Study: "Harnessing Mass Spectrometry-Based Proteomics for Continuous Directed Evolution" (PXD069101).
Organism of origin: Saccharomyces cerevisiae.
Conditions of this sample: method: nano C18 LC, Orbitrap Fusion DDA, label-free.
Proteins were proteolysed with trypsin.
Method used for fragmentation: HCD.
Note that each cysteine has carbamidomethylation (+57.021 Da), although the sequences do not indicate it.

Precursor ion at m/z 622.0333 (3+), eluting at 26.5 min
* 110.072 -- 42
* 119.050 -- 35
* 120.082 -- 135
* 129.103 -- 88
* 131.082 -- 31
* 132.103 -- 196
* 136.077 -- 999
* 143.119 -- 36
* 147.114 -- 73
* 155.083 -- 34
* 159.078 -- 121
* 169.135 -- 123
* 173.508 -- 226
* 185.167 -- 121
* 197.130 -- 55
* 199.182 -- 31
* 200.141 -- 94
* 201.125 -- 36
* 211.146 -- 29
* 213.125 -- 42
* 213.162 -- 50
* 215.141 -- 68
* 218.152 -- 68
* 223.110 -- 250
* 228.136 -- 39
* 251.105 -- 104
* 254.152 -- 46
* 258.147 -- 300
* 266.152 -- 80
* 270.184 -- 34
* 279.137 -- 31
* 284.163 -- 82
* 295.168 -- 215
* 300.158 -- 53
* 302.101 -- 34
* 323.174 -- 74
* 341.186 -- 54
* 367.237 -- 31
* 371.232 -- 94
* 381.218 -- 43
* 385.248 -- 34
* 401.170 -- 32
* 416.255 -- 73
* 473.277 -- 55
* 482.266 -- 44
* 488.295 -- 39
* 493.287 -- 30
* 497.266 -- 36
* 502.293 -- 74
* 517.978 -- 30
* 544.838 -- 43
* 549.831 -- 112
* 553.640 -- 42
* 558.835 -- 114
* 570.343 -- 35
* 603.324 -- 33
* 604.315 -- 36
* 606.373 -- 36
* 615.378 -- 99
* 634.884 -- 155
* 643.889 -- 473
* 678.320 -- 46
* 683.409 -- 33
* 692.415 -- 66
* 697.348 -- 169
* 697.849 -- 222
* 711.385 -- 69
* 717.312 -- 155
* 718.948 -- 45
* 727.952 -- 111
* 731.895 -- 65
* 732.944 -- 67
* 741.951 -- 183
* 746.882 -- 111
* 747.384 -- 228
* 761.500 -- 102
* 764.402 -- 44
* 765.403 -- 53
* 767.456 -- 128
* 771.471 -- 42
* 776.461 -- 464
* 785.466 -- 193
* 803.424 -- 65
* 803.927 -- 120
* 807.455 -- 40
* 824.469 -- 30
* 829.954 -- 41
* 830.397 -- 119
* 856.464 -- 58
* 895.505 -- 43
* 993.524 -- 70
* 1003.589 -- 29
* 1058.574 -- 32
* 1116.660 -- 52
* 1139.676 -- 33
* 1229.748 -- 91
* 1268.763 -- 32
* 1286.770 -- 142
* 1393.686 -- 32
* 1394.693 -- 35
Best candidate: ELGIHTRPVLLGPVSYL, probability 99%
Calculated mass: 1863.0618 Da
Precursor error: +8.7 ppm
Cleavages seen: 10 of 16
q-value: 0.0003
Organism: Saccharomyces cerevisiae
Neutral mass: 1863.078 Da
Peptide ends: one end was not made by the enzyme
Fragment assignments:
| m/z | ion |
|---|---|
| 132.103 | y1 |
| 295.168 | y2 |
| 300.158 | b3 |
| 807.455 | b7 |
| 502.293 | b9++ |
| 1116.660 | b10 |
| 558.835 | b10++ |
| 1229.748 | b11 |
| 615.378 | b11++ |
| 1286.770 | b12 |
| 643.889 | b12++ |
| 692.415 | b13++ |
| 741.951 | b14++ |
| 785.466 | b15++ |
| 493.287 | b9-H2O++ |
| 549.831 | b10-H2O++ |
| 606.373 | b11-H2O++ |
| 1268.763 | b12-H2O |
| 634.884 | b12-H2O++ |
| 683.409 | b13-H2O++ |
| 732.944 | b14-H2O++ |
| 776.461 | b15-H2O++ |
| 215.141 | a2 |
| 155.083 | int. GP |
| 169.135 | int. PV-CO |
| 185.167 | int. VL-CO |
| 197.130 | int. PV |
| 213.162 | int. VL |
| 223.110 | int. SY-CO |
| 251.105 | int. SY |
| 254.152 | int. GPV |
| 266.152 | int. PVS-H2O |
| 284.163 | int. PVS |
| 341.186 | int. GPVS |
| 367.237 | int. LGPV |
| 110.072 | imm(H) |
| 136.077 | imm(Y) |